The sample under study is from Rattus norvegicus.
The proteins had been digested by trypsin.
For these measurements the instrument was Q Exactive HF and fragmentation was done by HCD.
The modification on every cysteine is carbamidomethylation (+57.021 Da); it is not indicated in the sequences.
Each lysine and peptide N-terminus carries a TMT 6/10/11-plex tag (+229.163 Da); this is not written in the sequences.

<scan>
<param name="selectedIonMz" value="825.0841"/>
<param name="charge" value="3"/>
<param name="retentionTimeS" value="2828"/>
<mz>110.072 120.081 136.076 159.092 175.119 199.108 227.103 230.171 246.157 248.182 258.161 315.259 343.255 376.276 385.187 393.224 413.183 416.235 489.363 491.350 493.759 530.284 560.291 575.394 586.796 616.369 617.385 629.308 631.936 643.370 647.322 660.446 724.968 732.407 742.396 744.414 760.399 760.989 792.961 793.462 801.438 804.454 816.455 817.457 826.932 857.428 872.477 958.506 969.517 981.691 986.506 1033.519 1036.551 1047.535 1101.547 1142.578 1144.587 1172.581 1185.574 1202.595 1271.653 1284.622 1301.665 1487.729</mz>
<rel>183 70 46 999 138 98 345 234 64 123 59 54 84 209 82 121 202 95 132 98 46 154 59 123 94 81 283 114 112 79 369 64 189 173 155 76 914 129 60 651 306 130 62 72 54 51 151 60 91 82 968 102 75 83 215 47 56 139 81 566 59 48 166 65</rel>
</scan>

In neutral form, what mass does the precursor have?
Subtract 1.00728 from the m/z and multiply the result by 3: 2472.230 Da.

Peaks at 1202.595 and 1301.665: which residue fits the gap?
Difference 99.070, in line with valine (V) (residue mass 99.068).

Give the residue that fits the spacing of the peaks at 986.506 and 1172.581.
Delta = 186.075; match: tryptophan (W) (residue mass 186.079).

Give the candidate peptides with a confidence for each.
ADGSSLPEWVTDNAGTLHFAR (prob. 99%)

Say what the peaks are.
{"y1": 175.119, "y2": 246.157, "y3": 393.224, "y4": 530.284, "y5": 643.370, "y6": 744.414, "y7": 801.438, "y8": 872.477, "y9^2": 493.759, "y10": 1101.547, "y11": 1202.595, "y12": 1301.665, "y15^2": 857.428, "b2": 416.235, "b4": 560.291, "b5": 647.322, "b6": 760.399, "b8": 986.506, "b9": 1172.581, "b10": 1271.653, "b12": 1487.729, "y11-NH3": 1185.574, "y12-NH3": 1284.622, "b5-H2O": 629.308, "b6-H2O": 742.396, "a6": 732.407, "a8": 958.506, "a9": 1144.587, "int. PE-CO": 199.108, "int. PE": 227.103, "int. PEW": 413.183, "imm(H)": 110.072, "imm(F)": 120.081, "imm(W)": 159.092, "intact tag": 230.171}

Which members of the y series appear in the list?
y1, y2, y3, y4, y5, y6, y7, y8, y9, y10, y11, y12 and y15.

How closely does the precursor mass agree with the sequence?
Using the theoretical m/z of 825.0818, one obtains an error of +2.8 ppm.

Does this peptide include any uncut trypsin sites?
None present.